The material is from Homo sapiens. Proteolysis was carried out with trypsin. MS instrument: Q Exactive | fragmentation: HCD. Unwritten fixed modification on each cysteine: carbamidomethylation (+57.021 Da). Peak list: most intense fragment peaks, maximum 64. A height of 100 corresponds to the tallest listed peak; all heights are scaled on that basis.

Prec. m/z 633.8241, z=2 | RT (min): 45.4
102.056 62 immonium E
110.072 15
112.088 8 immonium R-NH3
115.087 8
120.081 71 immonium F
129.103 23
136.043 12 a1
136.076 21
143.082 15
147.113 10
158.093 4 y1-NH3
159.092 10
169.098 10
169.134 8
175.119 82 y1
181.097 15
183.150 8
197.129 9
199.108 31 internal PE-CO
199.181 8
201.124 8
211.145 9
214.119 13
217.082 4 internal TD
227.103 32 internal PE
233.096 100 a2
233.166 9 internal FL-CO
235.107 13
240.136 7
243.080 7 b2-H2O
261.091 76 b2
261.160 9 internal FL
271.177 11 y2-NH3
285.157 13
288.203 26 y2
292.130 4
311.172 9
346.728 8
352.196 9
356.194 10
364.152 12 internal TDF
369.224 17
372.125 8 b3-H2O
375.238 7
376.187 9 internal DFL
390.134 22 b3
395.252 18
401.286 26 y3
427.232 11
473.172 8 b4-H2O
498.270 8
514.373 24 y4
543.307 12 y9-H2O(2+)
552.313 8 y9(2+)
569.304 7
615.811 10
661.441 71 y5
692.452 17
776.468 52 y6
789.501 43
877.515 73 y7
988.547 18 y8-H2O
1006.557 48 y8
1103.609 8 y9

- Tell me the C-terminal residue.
  R = arginine.

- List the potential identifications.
  M(+31.99)PETDFLIIR (high)